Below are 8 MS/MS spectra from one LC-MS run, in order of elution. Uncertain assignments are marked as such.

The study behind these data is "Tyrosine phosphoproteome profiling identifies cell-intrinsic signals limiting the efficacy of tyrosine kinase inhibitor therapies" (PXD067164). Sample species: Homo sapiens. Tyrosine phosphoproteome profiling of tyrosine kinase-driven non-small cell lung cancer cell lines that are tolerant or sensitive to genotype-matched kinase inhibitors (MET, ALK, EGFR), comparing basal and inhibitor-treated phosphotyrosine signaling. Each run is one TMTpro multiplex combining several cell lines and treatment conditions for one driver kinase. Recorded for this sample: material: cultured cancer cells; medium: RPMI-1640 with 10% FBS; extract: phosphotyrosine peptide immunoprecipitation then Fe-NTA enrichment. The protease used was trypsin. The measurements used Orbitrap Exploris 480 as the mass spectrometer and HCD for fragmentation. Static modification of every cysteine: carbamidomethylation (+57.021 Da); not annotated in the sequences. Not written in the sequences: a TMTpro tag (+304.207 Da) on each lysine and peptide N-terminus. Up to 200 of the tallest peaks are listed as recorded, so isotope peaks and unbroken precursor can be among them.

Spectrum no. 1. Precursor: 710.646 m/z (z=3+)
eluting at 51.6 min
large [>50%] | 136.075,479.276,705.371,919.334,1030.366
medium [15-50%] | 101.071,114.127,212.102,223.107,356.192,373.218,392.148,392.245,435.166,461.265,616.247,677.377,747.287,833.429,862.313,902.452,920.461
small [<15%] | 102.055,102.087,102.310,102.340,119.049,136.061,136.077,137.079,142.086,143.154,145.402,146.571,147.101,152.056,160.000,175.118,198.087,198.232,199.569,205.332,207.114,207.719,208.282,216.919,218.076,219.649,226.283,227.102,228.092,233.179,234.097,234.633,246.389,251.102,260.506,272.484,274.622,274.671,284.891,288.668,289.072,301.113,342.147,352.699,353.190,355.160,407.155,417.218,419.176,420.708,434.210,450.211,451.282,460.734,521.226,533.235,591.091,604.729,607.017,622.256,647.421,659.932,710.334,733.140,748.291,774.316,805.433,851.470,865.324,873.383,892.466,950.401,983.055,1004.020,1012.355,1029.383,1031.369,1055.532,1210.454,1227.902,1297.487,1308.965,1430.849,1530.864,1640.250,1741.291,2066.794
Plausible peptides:
#1 SSPEQSYQGDMY(ph)PTR, probability 0.99
Calculated mass: 2128.9097 Da
Cleavages seen: 11 of 14
Precursor neutral mass: 2128.916 Da
Residues the ladder does not order: P3-E4, Y7-Q8, P13-T14
Interpreted peaks:
mz,ion
136.08,imm(Y)
479.28,b2
919.33,y7
705.37,b4
1030.37,y8-NH3
747.29,y5
101.07,imm(Q)
461.27,b2-H2O
902.45,b6-H2O
833.43,b5
920.46,b6
616.25,y4
223.11,int. SY-CO
373.22,y3
862.31,y6
392.25,b1
677.38,a4
356.19,y3-NH3
892.47,a6
1031.37,y8-NH3 iso1
227.10,int. PE
175.12,y1
1029.38,y8-H2O
748.29,y5 iso1
355.16,int. PEQ
451.28,a2
805.43,a5
102.06,imm(E)
1210.45,y9
1297.49,y10
251.10,int. SY
137.08,imm(Y) iso1
301.11,int. QGD

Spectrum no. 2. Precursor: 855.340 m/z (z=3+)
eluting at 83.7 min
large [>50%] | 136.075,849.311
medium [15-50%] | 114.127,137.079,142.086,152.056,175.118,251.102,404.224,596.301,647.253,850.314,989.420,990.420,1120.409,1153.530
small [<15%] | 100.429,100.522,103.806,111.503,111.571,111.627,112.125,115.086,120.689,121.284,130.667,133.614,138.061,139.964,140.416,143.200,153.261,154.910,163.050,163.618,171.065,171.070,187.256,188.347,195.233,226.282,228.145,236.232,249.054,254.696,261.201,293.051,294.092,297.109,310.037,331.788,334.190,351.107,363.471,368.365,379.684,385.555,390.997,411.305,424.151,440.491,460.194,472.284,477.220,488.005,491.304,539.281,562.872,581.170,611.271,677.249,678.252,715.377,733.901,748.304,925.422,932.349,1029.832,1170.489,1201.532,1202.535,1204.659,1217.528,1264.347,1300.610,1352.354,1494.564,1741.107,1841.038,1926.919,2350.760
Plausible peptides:
#1 SM(ox)GYDDLDYGM(ox)MSDY(ph)GTAR, probability 0.50
#2 SM(ox)GYDDLDYGMM(ox)SDY(ph)GTAR, probability 0.40
Precursor neutral mass: 2562.998 Da
Interpreted peaks, assuming the first:
mz,ion
136.08,imm(Y)
849.31,y7
850.31,y7 iso1
596.30,b3
1153.53,b8-CH4SO
404.22,y4
137.08,imm(Y) iso1
647.25,y5
1120.41,y10-CH4SO
989.42,b6
175.12,y1
1217.53,b8
539.28,b2
925.42,b6-CH4SO
228.15,y2-H2O

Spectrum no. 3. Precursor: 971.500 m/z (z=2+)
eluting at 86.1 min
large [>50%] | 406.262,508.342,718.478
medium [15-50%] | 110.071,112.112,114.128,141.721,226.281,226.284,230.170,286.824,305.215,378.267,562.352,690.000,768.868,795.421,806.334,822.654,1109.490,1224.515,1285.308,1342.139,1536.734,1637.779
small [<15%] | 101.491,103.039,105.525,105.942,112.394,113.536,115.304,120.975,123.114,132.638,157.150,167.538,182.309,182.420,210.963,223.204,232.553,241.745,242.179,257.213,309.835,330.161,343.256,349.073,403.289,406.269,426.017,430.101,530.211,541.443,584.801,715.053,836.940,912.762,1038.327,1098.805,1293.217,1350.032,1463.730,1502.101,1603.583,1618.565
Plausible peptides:
#1 TPYEAY(ph)DPIGK, probability 0.95
Calculated mass: 1940.9782 Da
Cleavages seen: 5 of 10
Precursor neutral mass: 1940.985 Da
Residues the ladder does not order: P2-E4, A5-Y6, P8-I9, G10-K11
Interpreted peaks:
mz,ion
406.26,b1
718.48,y4
508.34,y2
1109.49,b6
795.42,b4
1536.73,y10
1224.52,b7
768.87,y10^2
305.22,cleaved tag
378.27,a1
430.10,int. AY(ph)D

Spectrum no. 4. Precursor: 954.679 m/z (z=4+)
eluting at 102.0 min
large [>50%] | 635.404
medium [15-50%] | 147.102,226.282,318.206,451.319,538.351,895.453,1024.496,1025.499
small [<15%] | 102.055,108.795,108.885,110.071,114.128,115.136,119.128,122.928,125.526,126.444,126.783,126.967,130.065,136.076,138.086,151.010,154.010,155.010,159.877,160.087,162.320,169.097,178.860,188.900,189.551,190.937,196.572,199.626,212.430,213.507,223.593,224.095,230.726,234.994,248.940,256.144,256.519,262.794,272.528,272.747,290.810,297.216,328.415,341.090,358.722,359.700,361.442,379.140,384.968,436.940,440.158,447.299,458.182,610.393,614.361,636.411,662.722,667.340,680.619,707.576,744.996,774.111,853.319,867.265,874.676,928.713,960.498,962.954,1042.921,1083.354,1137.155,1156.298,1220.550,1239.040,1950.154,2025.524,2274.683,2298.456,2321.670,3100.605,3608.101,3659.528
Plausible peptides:
#1 M(ox)QSLDEPWTEEEGDGSDHPYY(ph)NSIPSK, probability 0.30
#2 M(ox)QSLDEPWTEEEGDGSDHPY(ph)YNSIPSK, probability 0.25
#3 something unlisted, probability 0.45
Precursor neutral mass: 3814.687 Da
Interpreted peaks, assuming the first:
mz,ion
635.40,y3
1024.50,b6
318.21,y3^2
1025.50,b6 iso1
538.35,y2
451.32,y1
895.45,b5
667.34,b3
110.07,imm(H)
960.50,b6-CH4SO
102.06,imm(E)
136.08,imm(Y)
636.41,y3 iso1

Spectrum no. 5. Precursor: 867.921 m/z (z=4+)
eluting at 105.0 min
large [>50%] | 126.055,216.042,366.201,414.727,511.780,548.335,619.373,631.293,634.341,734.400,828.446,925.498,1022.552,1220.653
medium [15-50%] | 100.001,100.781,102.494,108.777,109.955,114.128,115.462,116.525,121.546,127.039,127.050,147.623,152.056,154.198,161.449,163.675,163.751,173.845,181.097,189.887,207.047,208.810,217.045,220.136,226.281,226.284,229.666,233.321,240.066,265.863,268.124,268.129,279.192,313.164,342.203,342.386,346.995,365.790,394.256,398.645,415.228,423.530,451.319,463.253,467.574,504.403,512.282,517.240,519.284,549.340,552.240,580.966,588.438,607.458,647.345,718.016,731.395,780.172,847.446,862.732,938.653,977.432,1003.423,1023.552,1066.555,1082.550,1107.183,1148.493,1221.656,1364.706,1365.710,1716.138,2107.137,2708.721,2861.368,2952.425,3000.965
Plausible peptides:
#1 GSVADY(ph)GNLMENQDLLGSPTPPPPPPHQR, probability 0.90
Calculated mass: 3467.6506 Da
Cleavages seen: 12 of 28
Precursor neutral mass: 3467.655 Da
Residues the ladder does not order: G1-V3, G7-N8, L9-L16, G17-S18, P19-T20, P25-R29
Interpreted peaks:
mz,ion
216.04,imm(Y(ph))
925.50,y8
828.45,y7
1220.65,y11
511.78,y9^2
414.73,y7^2
734.40,b5
366.20,y6^2
619.37,b4
1022.55,y9
634.34,y5
548.34,b3
463.25,y8^2
731.40,y6
415.23,y7^2 iso1
1023.55,y9 iso1
1221.66,y11 iso1
1364.71,y13
1148.49,b8
977.43,b6
1365.71,y13 iso1
512.28,y9^2 iso1
549.34,b3 iso1
342.20,int. DLL
217.05,imm(Y(ph)) iso1

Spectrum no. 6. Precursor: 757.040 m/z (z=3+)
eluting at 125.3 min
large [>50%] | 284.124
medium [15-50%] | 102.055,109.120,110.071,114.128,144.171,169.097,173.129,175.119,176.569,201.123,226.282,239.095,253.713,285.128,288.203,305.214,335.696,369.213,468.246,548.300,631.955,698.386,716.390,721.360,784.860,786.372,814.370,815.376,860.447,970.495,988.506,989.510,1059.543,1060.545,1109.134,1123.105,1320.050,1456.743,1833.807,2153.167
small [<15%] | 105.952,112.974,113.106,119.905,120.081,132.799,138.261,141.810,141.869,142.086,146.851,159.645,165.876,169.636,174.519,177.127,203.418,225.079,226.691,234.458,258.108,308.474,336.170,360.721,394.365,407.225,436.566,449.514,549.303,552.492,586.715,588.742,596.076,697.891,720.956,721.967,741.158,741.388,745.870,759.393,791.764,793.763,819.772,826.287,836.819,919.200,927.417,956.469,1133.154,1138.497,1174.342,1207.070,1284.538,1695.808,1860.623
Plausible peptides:
#1 SSS(ph)PAPADIAQTVQEDLR, probability 0.65
#2 SS(ph)SPAPADIAQTVQEDLR, probability 0.20
#3 S(ph)SSPAPADIAQTVQEDLR, probability 0.05
Precursor neutral mass: 2268.098 Da
Interpreted peaks, assuming the first:
mz,ion
814.37,b5
175.12,y1
288.20,y2
860.45,y7
548.30,b3-H3PO4
1059.54,y9
716.39,b5-H3PO4
815.38,b5 iso1
970.50,y8-H2O
305.21,cleaved tag
988.51,y8
102.06,imm(E)
786.37,a5
759.39,y6
549.30,b3-H3PO4 iso1
741.39,y6-H2O

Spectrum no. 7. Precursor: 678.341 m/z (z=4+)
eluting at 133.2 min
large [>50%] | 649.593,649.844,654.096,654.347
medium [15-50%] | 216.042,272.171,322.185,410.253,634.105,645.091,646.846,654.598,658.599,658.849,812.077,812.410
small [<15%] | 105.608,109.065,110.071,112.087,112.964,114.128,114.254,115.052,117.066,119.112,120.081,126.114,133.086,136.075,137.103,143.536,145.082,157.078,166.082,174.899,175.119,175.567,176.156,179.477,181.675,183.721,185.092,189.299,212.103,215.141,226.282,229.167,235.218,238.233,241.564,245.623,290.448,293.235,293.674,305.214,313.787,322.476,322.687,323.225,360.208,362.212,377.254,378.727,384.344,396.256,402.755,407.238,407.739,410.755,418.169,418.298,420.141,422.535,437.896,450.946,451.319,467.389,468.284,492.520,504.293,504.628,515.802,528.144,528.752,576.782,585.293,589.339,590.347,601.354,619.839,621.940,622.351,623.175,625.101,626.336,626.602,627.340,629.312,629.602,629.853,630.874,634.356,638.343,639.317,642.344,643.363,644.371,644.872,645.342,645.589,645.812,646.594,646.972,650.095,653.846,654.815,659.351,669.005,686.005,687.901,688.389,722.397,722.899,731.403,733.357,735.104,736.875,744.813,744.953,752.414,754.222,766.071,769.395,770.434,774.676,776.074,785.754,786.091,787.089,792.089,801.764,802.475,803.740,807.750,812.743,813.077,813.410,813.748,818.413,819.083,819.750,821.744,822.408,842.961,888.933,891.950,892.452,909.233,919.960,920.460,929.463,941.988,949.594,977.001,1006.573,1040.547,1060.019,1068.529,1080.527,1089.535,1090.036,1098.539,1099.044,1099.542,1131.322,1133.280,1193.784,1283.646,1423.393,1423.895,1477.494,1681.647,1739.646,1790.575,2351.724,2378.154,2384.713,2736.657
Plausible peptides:
#1 LSSARPGGLGSSS(ph)LY(ph)GLGASRPR, probability 0.55
#2 LSSARPGGLGS(ph)SSLY(ph)GLGASRPR, probability 0.25
#3 LSSARPGGLGSS(ph)SLY(ph)GLGASRPR, probability 0.20
Precursor neutral mass: 2709.335 Da
Interpreted peaks, assuming the first:
mz,ion
216.04,imm(Y(ph))
322.19,y6^2
272.17,y2
410.25,b5^2
136.08,imm(Y)
407.24,y8^2
322.69,y6^2 iso1
626.34,y6-NH3
643.36,y6
293.67,y5^2
722.90,b13-H3PO4^2 iso1
175.12,y1
112.09,imm(R-NH3)
378.73,y7^2
644.37,y6 iso1
407.74,y8^2 iso1
528.75,y9^2
305.21,cleaved tag
722.40,b13-H3PO4^2
585.29,y10^2
653.85,prec-H3PO4^4
802.48,b5-NH3
576.78,y10-NH3^2
418.30,b1
515.80,b8^2
627.34,y6-NH3 iso1
410.76,b5^2 iso1

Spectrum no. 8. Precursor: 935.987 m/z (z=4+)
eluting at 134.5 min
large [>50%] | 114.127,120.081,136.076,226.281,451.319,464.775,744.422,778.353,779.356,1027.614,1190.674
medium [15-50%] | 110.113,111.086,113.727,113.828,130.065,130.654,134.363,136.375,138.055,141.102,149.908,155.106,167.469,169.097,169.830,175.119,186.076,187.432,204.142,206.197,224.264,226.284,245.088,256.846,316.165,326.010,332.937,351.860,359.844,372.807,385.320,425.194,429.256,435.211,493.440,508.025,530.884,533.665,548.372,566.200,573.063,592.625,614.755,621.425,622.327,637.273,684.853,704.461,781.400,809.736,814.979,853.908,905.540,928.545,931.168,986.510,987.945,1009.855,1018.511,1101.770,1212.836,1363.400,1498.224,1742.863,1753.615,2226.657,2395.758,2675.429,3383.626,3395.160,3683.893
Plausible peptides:
#1 NVPEIAVYPAFEAPPQYVLPTY(ph)EM(ox)AVK, probability 0.50
#2 NVPEIAVYPAFEAPPQY(ph)VLPTYEM(ox)AVK, probability 0.35
Precursor neutral mass: 3739.919 Da
Interpreted peaks, assuming the first:
mz,ion
120.08,imm(F)
1190.67,b8
451.32,y1
136.08,imm(Y)
744.42,b4
1027.61,b7
704.46,y4-CH4SO
928.55,b6
986.51,y14-CH4SO^2
621.43,y3
1018.51,y14^2